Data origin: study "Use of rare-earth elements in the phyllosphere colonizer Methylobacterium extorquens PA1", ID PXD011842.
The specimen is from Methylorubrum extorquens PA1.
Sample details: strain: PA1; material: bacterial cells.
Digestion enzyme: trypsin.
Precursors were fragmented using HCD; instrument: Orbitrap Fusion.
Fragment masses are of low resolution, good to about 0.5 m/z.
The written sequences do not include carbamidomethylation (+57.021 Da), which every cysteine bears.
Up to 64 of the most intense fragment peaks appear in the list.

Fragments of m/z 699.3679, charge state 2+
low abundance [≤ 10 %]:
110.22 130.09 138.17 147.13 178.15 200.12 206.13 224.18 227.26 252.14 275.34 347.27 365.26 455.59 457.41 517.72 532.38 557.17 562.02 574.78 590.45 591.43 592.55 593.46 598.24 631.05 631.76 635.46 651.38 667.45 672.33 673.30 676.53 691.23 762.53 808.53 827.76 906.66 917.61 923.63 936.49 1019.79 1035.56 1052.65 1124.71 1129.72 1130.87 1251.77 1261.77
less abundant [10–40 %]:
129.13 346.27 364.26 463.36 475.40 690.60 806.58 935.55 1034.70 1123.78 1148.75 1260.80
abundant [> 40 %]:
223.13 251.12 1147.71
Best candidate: HILVESEDEAKK
P(correct): 0.99
Modified residues: none; Formula: C60H100N16O22; Explained intensity: 88%; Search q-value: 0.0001; Precursor neutral mass: 1396.721 Da; Order taken from the database: S6-E7
Labelled peaks: y1+ at 147.13, y2+ at 275.34, y4+ at 475.40, y5+ at 590.45, y7+ at 806.58, y8+ at 935.55, y9+ at 1034.70, y10+ at 1147.71, y11+ at 1260.80, y11++ at 631.05, b2+ at 251.12, b3+ at 364.26, b4+ at 463.36, b5+ at 592.55, b7+ at 808.53, b8+ at 923.63, b9+ at 1052.65, b10+ at 1123.78, b11+ at 1251.77, y1-H2O+ at 129.13, y8-H2O+ at 917.61, y10-H2O+ at 1129.72, a2+ at 223.13, y3+ or b3-H2O+ at 346.27, prec-H2O++ at 690.60, b3+ isotope at 365.26, y5+ isotope at 591.43, b5+ isotope at 593.46, y8+ isotope at 936.49, y9+ isotope at 1035.56, b10+ isotope at 1124.71, y10-H2O+ isotope at 1130.87, y10+ isotope at 1148.75, y11+ isotope at 1261.77